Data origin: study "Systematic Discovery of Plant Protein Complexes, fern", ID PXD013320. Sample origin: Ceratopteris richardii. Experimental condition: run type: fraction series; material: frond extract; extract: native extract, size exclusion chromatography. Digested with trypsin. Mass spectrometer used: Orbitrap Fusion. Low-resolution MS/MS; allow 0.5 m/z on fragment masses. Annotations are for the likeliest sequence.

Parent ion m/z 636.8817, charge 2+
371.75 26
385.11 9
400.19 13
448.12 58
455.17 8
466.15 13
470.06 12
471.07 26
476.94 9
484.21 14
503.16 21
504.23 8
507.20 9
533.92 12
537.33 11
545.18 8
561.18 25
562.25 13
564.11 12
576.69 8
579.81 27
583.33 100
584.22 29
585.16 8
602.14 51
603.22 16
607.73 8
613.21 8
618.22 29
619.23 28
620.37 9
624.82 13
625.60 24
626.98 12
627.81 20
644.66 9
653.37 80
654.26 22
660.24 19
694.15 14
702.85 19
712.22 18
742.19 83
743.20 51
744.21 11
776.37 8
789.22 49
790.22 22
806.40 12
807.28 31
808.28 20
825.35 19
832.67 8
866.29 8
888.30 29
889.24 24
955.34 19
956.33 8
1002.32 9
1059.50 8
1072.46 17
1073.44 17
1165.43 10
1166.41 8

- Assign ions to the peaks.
  - 448.12: y4
- 561.18: y5
- 660.24: y6
- 789.22: y7
- 888.30: y8
- 1072.46: y10
- 385.11: b4
- 484.21: b5
- 613.21: b6
- 712.22: b7
- 825.35: b8
- 466.15: b5-H2O
- 807.28: b8-H2O
- 627.81: prec-H2O++
- 790.22: y7 isotope
- 808.28: b8-H2O isotope

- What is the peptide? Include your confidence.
  TVALVEVIPGFK [0.99]

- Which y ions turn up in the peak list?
  y4, y5, y6, y7, y8 and y10.

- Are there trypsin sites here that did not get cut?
  No missed cleavages.

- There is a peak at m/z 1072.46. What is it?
  m/z 1072.46 represents y10, namely the last 10 residues (ALVEVIPGFK), charge 1+.

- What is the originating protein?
  Pyrroline-5-carboxylate reductase catalytic N-terminal domain-containing protein (KP509_37G047200, A0A8T2Q8M9), residues 173 to 184.